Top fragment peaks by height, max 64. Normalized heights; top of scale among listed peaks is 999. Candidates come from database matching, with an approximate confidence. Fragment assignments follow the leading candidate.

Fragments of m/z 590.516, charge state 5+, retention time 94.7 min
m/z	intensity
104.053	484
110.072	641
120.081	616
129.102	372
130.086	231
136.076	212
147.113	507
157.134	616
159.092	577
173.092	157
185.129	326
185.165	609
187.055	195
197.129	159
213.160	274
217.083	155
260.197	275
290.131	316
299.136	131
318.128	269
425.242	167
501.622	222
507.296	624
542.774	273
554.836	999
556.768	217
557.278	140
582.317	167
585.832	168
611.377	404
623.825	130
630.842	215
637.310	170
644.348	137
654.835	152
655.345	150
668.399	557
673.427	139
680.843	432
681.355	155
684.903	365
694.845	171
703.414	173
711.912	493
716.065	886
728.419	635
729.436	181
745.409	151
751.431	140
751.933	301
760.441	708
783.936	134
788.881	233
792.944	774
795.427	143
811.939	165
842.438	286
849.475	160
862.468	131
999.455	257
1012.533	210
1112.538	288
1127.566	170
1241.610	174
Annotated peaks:
147.113	y1
260.197	y2
554.836	y11++
611.377	y12++
668.399	y13++
711.912	y14++
760.441	y15++
507.296	y15+++
811.939	y16++
862.468	y17++
318.128	b2
999.455	b8
1112.538	b9
556.768	b9++
129.102	y1-H2O
130.086	y1-NH3
751.431	y15-H2O++
751.933	y15-NH3++
654.835	b11-H2O++
290.131	a2
299.136	internal PSN
104.053	M immonium
110.072	H immonium
136.076	Y immonium
159.092	W immonium
Peptide: MWNPHLGYILTCPSNLGTGLRAGVHIK
Confidence: 90%
Also possible: none
Molecular formula: C133H210N38O34S2; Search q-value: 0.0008; From protein: Creatine kinase B-type (Ckb, Q04447); Observed mass: 2947.544 Da; Termini: one end was not made by the enzyme

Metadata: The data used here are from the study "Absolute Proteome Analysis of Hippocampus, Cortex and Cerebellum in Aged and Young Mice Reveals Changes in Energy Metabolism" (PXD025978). Sample origin: Mus musculus. Recorded for this sample: strain: C57BL/10J; extract: SDS lysate, MED FASP LysC and trypsin digest. Digested with trypsin. MS instrument: Q Exactive HF | fragmentation: HCD.